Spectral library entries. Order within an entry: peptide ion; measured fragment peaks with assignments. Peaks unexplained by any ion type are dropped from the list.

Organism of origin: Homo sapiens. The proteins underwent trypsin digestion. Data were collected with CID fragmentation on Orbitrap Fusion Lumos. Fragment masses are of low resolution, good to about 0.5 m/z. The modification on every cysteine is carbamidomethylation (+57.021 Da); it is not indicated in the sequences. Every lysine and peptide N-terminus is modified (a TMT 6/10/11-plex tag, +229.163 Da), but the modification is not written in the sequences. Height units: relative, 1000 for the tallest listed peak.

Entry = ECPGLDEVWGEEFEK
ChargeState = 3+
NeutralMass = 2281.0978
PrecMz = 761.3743
(376.30) 645 y1
(505.36) 712 y2
(515.71) 189 b7^2+
(519.28) 155 b2
(565.34) 398 b8^2+
(577.32) 315 y7^2+
(634.44) 110 y3-18
(652.42) 662 y3
(658.39) 652 b9^2+
(673.48) 230 b4
(686.97) 256 b10^2+
(781.44) 295 y4
(786.48) 167 b5
(805.38) 171 y11^2+
(815.95) 552 b12^2+
(880.65) 317 b13-18^2+
(889.51) 538 b13^2+
(910.54) 108 y5
(945.07) 214 b14-18^2+
(953.95) 434 b14^2+
(967.58) 423 y6
(1030.52) 276 b7
(1129.57) 1000 b8
(1130.59) 127 b8 M+1
(1153.59) 179 y7
(1315.69) 303 b9
Match confidence: confident, 99%